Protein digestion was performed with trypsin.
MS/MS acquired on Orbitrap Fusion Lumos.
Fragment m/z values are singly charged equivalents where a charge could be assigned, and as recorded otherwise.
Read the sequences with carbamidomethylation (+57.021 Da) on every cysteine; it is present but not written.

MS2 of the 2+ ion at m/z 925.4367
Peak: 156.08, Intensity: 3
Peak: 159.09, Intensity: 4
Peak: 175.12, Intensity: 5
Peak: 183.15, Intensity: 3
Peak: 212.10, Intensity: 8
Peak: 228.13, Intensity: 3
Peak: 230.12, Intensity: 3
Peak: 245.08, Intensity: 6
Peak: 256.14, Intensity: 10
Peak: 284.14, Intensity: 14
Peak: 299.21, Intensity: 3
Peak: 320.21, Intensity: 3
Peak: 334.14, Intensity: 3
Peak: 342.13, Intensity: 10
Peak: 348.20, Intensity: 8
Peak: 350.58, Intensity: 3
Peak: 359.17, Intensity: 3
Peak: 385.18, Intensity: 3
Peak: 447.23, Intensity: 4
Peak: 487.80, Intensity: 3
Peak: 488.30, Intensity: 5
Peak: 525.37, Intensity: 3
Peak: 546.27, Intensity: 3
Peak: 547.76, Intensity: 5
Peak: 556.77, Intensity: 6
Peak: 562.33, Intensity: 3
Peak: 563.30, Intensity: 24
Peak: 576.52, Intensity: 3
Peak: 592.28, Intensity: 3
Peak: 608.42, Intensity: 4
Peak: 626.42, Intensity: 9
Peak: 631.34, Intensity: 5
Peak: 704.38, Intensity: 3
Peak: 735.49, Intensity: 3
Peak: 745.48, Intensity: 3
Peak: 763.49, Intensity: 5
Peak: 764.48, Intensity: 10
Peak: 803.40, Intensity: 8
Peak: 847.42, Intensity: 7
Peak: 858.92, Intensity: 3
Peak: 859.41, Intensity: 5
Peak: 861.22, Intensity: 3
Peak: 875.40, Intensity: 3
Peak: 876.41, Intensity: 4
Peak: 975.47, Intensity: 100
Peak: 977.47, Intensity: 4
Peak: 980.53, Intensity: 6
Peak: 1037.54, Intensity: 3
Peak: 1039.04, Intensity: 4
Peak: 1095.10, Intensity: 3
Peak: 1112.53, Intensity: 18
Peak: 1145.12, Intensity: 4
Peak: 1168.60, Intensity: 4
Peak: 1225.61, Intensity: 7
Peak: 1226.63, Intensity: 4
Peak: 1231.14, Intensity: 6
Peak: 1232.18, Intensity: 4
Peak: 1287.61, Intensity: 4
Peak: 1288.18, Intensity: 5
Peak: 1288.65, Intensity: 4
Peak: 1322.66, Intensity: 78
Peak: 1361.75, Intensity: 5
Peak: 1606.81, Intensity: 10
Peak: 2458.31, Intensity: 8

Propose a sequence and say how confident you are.
1. DEPWPLHPWEPGSFR [99%]

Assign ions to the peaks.
imm(W): 159.09
y1: 175.12
b2: 245.08
int. PW-CO: 256.14
int. PW: 284.14
b3: 342.13
int. PLH: 348.20
y5-NH3: 546.27
y9-H2O(2+): 547.76
y9(2+): 556.77
y5: 563.30
int. PWPLH: 631.34
y13(2+): 803.40
a7: 847.42
y14-H2O(2+): 858.92
y14-NH3(2+): 859.41
b7: 875.40
b7 13C: 876.41
y8: 975.47
y9: 1112.53
y10: 1225.61
y11: 1322.66

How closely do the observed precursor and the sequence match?
The computed m/z is 925.4365; the error is therefore +0.3 ppm.

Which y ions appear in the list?
y1, y5, y8, y9, y10, y11 and y13.

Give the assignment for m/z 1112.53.
The m/z 1112.53 peak is y9, meaning the last 9 residues (HPWEPGSFR), charge 1+.

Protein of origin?
Large ribosomal subunit protein uL3m (Mrpl3, Q99N95), residues 82 to 96.